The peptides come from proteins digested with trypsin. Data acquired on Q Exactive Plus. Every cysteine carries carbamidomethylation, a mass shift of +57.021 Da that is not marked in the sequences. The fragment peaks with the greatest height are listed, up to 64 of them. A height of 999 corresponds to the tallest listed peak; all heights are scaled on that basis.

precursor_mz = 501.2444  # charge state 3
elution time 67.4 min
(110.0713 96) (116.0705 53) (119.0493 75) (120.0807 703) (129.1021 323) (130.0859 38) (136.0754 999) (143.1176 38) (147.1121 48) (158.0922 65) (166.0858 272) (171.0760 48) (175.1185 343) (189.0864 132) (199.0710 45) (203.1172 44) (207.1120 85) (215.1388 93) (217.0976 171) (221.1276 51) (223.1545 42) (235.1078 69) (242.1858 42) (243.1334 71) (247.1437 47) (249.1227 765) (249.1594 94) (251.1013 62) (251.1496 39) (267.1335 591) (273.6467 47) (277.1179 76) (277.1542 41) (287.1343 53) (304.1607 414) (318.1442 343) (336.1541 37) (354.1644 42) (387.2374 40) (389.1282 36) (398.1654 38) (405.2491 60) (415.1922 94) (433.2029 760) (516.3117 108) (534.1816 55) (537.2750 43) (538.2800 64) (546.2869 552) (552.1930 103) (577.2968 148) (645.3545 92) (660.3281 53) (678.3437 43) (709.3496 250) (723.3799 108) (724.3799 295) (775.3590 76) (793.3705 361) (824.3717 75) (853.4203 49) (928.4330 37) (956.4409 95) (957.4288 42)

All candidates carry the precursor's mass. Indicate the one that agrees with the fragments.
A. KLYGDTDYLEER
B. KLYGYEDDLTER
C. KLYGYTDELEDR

Best fit: A

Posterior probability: 99%
Annotation:
mz,ion
175.1185,y1
304.1607,y2
433.2029,y3
546.2869,y4
273.6467,y4^2
709.3496,y5
824.3717,y6
242.1858,b2
405.2491,b3
577.2968,b5
678.3437,b6
793.3705,b7
956.4409,b8
158.0922,y1-17
287.1343,y2-17
415.1922,y3-18
387.2374,b3-18
660.3281,b6-18
775.3590,b7-18
928.4330,a8
215.1388,int LE-28
243.1334,int LE
249.1594,int LY-28
277.1542,int LY
389.1282,int GDTD
136.0754,immonium Y